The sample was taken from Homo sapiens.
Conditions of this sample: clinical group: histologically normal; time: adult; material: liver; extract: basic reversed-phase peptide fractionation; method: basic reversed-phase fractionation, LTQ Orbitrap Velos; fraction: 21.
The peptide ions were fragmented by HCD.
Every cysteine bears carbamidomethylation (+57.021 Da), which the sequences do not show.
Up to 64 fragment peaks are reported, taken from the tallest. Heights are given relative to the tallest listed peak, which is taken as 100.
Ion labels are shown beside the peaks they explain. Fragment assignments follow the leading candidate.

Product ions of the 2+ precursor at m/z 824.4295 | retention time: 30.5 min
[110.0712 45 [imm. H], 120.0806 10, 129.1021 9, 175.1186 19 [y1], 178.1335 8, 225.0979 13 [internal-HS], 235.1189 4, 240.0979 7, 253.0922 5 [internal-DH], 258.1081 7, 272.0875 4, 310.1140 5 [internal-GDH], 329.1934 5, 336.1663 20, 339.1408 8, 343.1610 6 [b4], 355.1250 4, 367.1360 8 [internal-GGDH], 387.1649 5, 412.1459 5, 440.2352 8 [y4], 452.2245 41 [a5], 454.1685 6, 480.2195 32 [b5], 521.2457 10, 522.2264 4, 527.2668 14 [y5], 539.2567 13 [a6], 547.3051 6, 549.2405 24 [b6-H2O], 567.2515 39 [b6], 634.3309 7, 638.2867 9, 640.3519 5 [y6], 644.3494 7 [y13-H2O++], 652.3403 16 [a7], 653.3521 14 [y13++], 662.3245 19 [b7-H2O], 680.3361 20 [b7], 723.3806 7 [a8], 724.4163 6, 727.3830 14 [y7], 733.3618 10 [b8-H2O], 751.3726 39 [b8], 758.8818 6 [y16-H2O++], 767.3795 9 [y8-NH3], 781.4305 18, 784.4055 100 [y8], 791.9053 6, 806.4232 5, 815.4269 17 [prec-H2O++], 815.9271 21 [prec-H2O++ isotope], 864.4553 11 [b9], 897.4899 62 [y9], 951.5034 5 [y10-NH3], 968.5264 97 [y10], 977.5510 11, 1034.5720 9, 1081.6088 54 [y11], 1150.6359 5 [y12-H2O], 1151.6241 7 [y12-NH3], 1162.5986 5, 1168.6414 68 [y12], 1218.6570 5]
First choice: LGGDHSLAIGSISGHAR
Match probability: 0.99
Calculated mass: 1646.8489 Da; Precursor error: -2.7 ppm; Organism: Homo sapiens; Observed mass: 1646.844 Da